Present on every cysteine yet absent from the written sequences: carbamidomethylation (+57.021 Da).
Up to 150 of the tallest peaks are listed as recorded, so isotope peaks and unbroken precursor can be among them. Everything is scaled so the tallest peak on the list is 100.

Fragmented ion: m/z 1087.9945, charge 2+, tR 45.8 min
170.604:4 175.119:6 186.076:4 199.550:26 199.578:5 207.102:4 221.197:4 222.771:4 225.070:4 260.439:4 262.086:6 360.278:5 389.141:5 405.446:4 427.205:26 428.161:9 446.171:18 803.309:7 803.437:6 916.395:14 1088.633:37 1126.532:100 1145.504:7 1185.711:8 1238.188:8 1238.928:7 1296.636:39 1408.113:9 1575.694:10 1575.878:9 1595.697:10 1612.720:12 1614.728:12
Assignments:
ion	m/z
y1 +R	175.119
y3 +HD	427.205
y6 +TCD	803.309
y7 +L	916.395
y9 +PI	1126.532
y11 +GL	1296.636
b2 +CT	262.086
b4-H2O	446.171
Candidate sequences: {"CTTTVNSDGLPILTCDHDR": "90%"}
Calculated monoisotopic mass: 2173.9732 Da
Precursor error: +0.6 ppm
Explained intensity: 50%
Cleavages seen: 7 of 18
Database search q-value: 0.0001
Taxon: Schistosoma mansoni
Precursor neutral mass: 2173.974 Da
Residues whose order the peaks leave open: C1-T2, T3-D8, G9-L10, P11-I12, T14-D16, H17-D18

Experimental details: Sample: Schistosoma mansoni. Conditions of this sample: material: esophageal fragment; time: adult, 45 days after mouse infection. Cleavage enzyme: trypsin.